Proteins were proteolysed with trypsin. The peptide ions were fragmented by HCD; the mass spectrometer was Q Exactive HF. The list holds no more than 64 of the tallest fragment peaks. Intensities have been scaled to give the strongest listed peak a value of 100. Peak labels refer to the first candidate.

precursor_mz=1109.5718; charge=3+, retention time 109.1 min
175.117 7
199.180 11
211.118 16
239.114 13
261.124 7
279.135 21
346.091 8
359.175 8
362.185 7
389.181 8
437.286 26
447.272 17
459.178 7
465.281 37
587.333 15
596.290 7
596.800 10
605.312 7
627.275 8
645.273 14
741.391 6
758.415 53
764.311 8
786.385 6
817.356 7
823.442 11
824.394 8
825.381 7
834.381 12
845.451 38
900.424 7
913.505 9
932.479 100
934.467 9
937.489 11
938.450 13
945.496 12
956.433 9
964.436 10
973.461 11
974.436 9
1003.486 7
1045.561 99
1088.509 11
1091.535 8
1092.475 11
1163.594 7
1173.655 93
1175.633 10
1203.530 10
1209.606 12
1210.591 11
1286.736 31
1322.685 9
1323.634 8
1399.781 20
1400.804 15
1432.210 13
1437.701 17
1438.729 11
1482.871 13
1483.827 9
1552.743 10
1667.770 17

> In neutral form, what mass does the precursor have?
Neutral mass = 3 × (m/z − 1.00728) = 3325.694 Da.

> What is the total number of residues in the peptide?
Residue count: 30.

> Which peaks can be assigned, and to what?
175.117: y1 +R | 758.415: y7 | 845.451: y8 +S | 932.479: y9 +S | 1045.561: y10 +L | 1173.655: y11 +K | 587.333: y11^2 | 1286.736: y12 +I | 945.496: y17^2 | 465.281: b4 | 823.442: b7 +PNF | 937.489: b8 +N | 1209.606: b11 +GNT | 605.312: b11^2 | 1322.685: b12 +L | 1437.701: b13 +D | 1552.743: b14 +N(deam) | 1667.770: b15 +D | 834.381: b15^2 | 964.436: b17^2 +IM(ox) | 741.391: y7-NH3 | 1482.871: y14-CH4SO | 913.505: y17-CH4SO^2 | 447.272: b4-H2O | 1091.535: b10-NH3 | 596.290: b11-H2O^2 | 596.800: b11-NH3^2 | 825.381: b15-H2O^2 | 199.180: a2 | 437.286: a4 | 211.118: int. TH-CO | 239.114: int. TH | 261.124: int. IM(ox) | 346.091: int. DN(deam)D

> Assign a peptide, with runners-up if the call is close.
IITHPNFNGNTLDN(deam)DIM(ox)LIKLSSPATLNSR, very strong, 98%